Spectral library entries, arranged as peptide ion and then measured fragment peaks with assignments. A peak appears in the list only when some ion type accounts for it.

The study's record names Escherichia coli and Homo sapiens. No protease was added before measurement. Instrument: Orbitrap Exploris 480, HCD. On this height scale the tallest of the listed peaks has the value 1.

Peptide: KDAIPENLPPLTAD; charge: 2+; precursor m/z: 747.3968
[
  205.082 ... 0.19 "y2"
  226.119 ... 0.16 "b2-H2O"
  244.129 ... 0.30 "b2"
  308.198 ... 0.13 "int LPP"
  341.144 ... 0.14 "int PEN"
  400.257 ... 0.18 "a4"
  409.248 ... 0.14 "int PPLT"
  428.252 ... 0.44 "b4"
  454.230 ... 0.19 "int IPEN"
  516.266 ... 0.14 "y5"
  595.311 ... 0.14 "y6-H2O"
  613.320 ... 1.00 "y6"
  768.393 ... 0.26 "b7"
  853.478 ... 0.14 "a8"
  863.461 ... 0.15 "b8-H2O"
  864.451 ... 0.16 "b8-NH3"
  881.474 ... 0.64 "b8"
  1066.545 ... 0.12 "y10"
  1188.664 ... 0.16 "b11"
]
Reliability: 0.99

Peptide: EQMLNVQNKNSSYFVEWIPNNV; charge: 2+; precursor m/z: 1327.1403
[
  120.081 ... 0.03 "immonium F"
  136.076 ... 0.03 "immonium Y"
  159.092 ... 0.06 "immonium W"
  212.103 ... 0.25 "int PN"
  229.093 ... 0.03 "int NN"
  232.130 ... 0.05 "y2"
  258.109 ... 0.04 "b2"
  326.146 ... 0.16 "int PNN"
  329.145 ... 0.03 "y3-NH3"
  346.173 ... 0.06 "y3"
  371.139 ... 0.04 "b3-H2O"
  389.148 ... 0.03 "b3"
  425.215 ... 0.06 "y4-H2O"
  426.199 ... 0.13 "y4-NH3"
  443.225 ... 1.00 "y4"
  556.310 ... 0.12 "y5"
  697.333 ... 0.04 "b6-H2O"
  698.325 ... 0.03 "b6-NH3"
  715.344 ... 0.05 "b6"
  842.395 ... 0.03 "b14++"
  956.450 ... 0.03 "b16++"
  1049.493 ... 0.03 "b17++"
  1068.515 ... 0.03 "b9-NH3"
  1182.564 ... 0.03 "b10-NH3"
  1199.580 ... 0.06 "b10"
  1286.613 ... 0.03 "b11"
]
Reliability: 0.99